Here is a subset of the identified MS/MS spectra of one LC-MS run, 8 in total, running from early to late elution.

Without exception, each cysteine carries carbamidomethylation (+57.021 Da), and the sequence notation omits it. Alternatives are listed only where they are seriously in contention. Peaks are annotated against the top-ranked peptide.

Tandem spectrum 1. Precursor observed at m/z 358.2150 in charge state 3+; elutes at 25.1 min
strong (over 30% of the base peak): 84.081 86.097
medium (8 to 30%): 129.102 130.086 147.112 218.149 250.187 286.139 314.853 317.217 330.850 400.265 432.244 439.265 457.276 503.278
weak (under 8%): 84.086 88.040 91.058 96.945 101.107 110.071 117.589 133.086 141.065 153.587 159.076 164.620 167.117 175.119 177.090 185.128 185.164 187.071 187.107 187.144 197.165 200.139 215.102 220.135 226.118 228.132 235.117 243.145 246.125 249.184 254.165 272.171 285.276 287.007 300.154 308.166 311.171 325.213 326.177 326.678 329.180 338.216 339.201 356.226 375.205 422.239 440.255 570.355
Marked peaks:
147.11 y1
218.15 y2
317.22 y3
432.24 y4
503.28 y5
243.15 b2
356.23 b3
457.28 b4
570.36 b5
129.10 y1-H2O
130.09 y1-NH3
200.14 y2-H2O
226.12 b2-NH3
338.22 b3-H2O
339.20 b3-NH3
439.27 b4-H2O
220.14 b4-H2O^2+
101.11 a1
159.08 int(AD-CO)
185.13 int(IA)
187.07 int(AD)
187.11 int(DV-CO)
215.10 int(DV)
228.13 int(NI)
286.14 int(ADV)
300.15 int(IAD)
311.17 int(NIT-H2O)
329.18 int(NIT)
84.08 Imm-K-NH3
86.10 Imm-L/I
88.04 Imm-D
Candidate: KNITIADVAK (confident, 99%)
Mods: none
Elemental formula: C47H85N13O15
Calculated monoisotopic mass: 1071.6288 Da
Error: -5.2 ppm
Share of listed intensity explained: 73%
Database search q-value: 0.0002
Source protein: Cyanate hydratase (cynS, A0A0K2GAS4)
Observed mass: 1071.623 Da

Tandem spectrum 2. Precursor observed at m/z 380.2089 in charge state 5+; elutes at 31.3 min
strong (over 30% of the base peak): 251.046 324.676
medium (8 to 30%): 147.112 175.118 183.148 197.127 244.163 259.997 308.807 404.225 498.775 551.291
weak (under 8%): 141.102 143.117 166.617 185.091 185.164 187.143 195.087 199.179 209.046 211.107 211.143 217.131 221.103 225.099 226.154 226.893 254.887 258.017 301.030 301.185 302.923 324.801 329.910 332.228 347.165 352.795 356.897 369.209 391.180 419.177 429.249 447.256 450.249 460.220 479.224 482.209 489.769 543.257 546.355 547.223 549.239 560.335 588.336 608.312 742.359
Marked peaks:
147.11 y1
546.36 y5
450.25 y8^2+
498.78 y9^2+
460.22 b4
489.77 y9-H2O^2+
543.26 b5-H2O
Candidate: KMEATLLNPSEHGLTKK (fairly confident, 90%)
Mods: none
Elemental formula: C82H141N23O26S
Calculated monoisotopic mass: 1896.0139 Da
Error: -3.0 ppm
Share of listed intensity explained: 10%
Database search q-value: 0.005
Source protein: Small ribosomal subunit protein uS2 (rpsB, A0A0K2GB56)
Observed mass: 1896.008 Da

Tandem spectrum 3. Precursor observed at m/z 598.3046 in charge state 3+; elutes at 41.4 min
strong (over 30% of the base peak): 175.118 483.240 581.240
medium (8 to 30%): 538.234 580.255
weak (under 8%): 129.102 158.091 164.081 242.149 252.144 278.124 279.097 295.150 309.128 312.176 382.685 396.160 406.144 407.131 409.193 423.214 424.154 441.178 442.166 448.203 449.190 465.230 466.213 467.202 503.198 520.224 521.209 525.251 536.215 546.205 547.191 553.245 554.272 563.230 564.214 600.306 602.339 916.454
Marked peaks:
175.12 y1
602.34 y4
423.21 y6^2+
916.45 y7
382.69 b8^2+
158.09 y1-NH3
Candidate: KPGATGDHLAQDIWQR (fairly confident, 90%)
Mods: none
Elemental formula: C78H121N25O24
Calculated monoisotopic mass: 1791.9016 Da
Error: -5.4 ppm
Share of listed intensity explained: 18%
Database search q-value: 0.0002
Source protein: 6-carboxy-5,6,7,8-tetrahydropterin synthase (NITMOv2_4338, A0A0K2GIL9)
Observed mass: 1791.892 Da

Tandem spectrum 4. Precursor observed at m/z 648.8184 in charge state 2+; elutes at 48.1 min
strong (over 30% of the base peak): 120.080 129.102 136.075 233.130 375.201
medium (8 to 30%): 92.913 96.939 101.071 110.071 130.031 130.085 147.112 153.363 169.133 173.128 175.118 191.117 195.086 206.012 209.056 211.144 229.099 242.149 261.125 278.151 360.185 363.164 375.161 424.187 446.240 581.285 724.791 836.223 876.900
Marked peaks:
147.11 y1
278.15 y2
375.20 y3
446.24 y4
261.13 b2
424.19 b3
129.10 y1-H2O
130.09 y1-NH3
233.13 a2
229.10 int(PM)
363.16 int(YQA)
101.07 Imm-Q
136.08 Imm-Y
Candidate: M(ox)IYQALDAPMK (confident, 99%)
Mods: oxidation on M1
Elemental formula: C57H93N13O17S2
Calculated monoisotopic mass: 1295.6254 Da
Error: -2.4 ppm
Share of listed intensity explained: 53%
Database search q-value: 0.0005
Source protein: BolA-like protein (NITMOv2_4089, A0A0K2GHR8)
Observed mass: 1295.622 Da

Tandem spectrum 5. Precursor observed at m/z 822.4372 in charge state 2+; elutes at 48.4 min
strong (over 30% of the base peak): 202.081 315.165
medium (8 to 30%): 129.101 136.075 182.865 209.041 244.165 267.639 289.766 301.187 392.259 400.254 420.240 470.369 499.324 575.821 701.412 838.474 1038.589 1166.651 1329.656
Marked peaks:
244.17 y2
301.19 y3
400.25 y4
499.32 y5
701.41 y7
838.47 y8
1038.59 y10
1166.65 y11
202.08 b2
315.17 b3
129.10 y1-H2O
136.08 Imm-Y
Candidate: SNLYQSLHTTVVGPK (confident, 99%)
Mods: none
Elemental formula: C73H118N20O23
Calculated monoisotopic mass: 1642.8679 Da
Error: -4.9 ppm
Share of listed intensity explained: 76%
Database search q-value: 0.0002
Source protein: GTP pyrophosphokinase (relA, A0A0K2GGB9)
Observed mass: 1642.860 Da

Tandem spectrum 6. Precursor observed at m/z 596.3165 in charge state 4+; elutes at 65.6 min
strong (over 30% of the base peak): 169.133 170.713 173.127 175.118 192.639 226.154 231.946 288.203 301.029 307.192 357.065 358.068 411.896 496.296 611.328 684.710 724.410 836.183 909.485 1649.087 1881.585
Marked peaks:
175.12 y1
288.20 y2
496.30 y4
611.33 y5
724.41 y6
909.49 y8
411.90 y12^3+
Candidate: VGEVVEHTAAVGAGPVNALDHALR (fairly confident, 90%)
Mods: none
Elemental formula: C103H168N32O33
Calculated monoisotopic mass: 2381.2452 Da
Error: -3.5 ppm
Share of listed intensity explained: 35%
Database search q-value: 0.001
Source protein: Citramalate synthase (NITMOv2_4464, A0A0K2GIQ1)
Observed mass: 2381.237 Da

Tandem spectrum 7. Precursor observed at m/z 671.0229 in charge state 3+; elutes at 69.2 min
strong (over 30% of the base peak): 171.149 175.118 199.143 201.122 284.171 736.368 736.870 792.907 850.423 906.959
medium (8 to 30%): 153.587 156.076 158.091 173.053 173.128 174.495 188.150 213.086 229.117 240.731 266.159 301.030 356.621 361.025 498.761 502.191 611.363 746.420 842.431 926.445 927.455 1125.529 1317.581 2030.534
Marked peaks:
175.12 y1
736.37 y12^2+
792.91 y13^2+
850.42 y14^2+
906.96 y15^2+
199.14 b2
158.09 y1-NH3
926.45 y7-NH3
498.76 y8-H2O^2+
1125.53 y9-NH3
171.15 a2
173.13 int(TV-CO)
201.12 int(TV)
229.12 int(LD)
736.87 y12^2+ M+1
Candidate: VVLDIETVQAPREEWAR (fairly confident, 90%)
Mods: none
Elemental formula: C89H143N25O28
Calculated monoisotopic mass: 2010.0534 Da
Error: -3.3 ppm
Share of listed intensity explained: 68%
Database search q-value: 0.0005
Source protein: Predicted 3'-5' exonuclease PolB-like domain-containing protein (NITMOv2_2313, A0A0K2GCQ3)
Observed mass: 2010.047 Da

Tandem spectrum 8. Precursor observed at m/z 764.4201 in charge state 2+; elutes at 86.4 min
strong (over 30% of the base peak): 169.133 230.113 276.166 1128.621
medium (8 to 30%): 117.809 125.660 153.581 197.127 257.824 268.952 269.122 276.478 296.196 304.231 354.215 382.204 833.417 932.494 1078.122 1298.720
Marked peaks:
276.17 y2
932.49 y8
1128.62 y10
1298.72 y12
230.11 b2
269.12 b3-H2O
382.20 b4-H2O
169.13 int(PV-CO)
197.13 int(PV)
296.20 int(PVV)
Candidate: QTGLPVVSEILDTR (fairly confident, 90%)
Mods: none
Elemental formula: C66H114N18O23
Calculated monoisotopic mass: 1526.8304 Da
Error: -3.1 ppm
Share of listed intensity explained: 68%
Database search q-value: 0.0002
Source protein: Phospho-2-dehydro-3-deoxyheptonate aldolase (aroF, A0A0K2G860)
Observed mass: 1526.826 Da

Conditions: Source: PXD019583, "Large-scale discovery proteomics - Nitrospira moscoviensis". The specimen is from Nitrospira moscoviensis. Deep discovery proteomics of the nitrite-oxidizing bacterium Nitrospira moscoviensis grown on nitrite in a membrane bioreactor, to confirm expression of a genome-scale metabolic model. A soluble/whole-cell protein digest was split into 8 high pH reversed-phase fractions, and a membrane protein fraction was digested with five protease schemes; each was injected in duplicate. Sample details: run type: fraction series; strain: M-1; genome: NZ_CP011801.1; material: cells; medium: NOB mineral salts medium with nitrite; setting: membrane bioreactor, steady state; extract: soluble protein fraction, high pH reversed-phase fractionated; fraction: high pH fraction 5. The sample was digested using trypsin. Source instrument: Q Exactive.